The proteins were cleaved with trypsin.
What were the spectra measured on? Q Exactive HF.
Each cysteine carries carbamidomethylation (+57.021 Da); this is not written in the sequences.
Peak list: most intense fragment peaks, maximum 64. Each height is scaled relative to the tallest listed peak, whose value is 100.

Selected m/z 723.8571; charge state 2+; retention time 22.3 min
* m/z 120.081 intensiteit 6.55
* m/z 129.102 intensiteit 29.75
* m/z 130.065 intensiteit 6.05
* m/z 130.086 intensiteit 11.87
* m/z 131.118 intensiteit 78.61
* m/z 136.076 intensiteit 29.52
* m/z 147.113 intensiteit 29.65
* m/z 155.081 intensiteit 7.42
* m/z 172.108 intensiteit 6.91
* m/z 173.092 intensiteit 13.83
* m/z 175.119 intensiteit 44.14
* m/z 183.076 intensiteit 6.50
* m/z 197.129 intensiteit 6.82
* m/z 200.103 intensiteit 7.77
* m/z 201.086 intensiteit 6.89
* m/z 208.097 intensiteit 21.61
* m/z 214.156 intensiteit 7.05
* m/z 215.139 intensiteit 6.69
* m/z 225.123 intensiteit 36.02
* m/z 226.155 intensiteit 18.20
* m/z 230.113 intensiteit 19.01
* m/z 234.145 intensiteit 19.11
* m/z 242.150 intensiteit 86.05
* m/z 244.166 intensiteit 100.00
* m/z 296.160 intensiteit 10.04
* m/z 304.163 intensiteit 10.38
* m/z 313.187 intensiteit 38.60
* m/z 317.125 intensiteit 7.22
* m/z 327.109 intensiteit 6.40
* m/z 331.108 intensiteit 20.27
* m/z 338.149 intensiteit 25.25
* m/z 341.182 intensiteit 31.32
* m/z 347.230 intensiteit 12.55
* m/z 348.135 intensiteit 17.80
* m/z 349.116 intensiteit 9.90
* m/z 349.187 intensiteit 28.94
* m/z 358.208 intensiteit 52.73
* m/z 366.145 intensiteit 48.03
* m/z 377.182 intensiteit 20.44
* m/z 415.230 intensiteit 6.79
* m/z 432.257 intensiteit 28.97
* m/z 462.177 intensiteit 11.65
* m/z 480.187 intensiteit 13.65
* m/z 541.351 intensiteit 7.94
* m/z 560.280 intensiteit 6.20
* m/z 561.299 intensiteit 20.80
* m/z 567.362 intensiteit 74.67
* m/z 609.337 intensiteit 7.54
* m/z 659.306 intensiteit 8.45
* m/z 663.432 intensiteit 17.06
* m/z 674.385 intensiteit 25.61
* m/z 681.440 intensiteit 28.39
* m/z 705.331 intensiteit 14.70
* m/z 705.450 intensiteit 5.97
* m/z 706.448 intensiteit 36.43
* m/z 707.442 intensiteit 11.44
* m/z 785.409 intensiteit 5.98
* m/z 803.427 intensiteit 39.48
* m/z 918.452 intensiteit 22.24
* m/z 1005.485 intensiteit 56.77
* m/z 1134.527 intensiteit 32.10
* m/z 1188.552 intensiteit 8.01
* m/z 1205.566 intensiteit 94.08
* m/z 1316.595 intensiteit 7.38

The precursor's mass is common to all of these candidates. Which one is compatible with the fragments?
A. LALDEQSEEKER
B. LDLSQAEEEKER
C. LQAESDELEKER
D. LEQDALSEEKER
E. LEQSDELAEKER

Answer: C (LQAESDELEKER). Matching the b and y ions to the spectrum gives 4 for A, 4 for B, 12 for C, 4 for D and 4 for E.

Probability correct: 99%
Marked peaks:
ion	m/z
y1	175.119
a2	214.156
b2-NH3	225.123
b2	242.150
b3-NH3	296.160
y2	304.163
b3	313.187
y3-NH3	415.230
y3	432.257
y4	561.299
y5	674.385
y6-H2O	785.409
y6	803.427
y7	918.452
y8	1005.485
y9	1134.527
y10	1205.566
y11-NH3	1316.595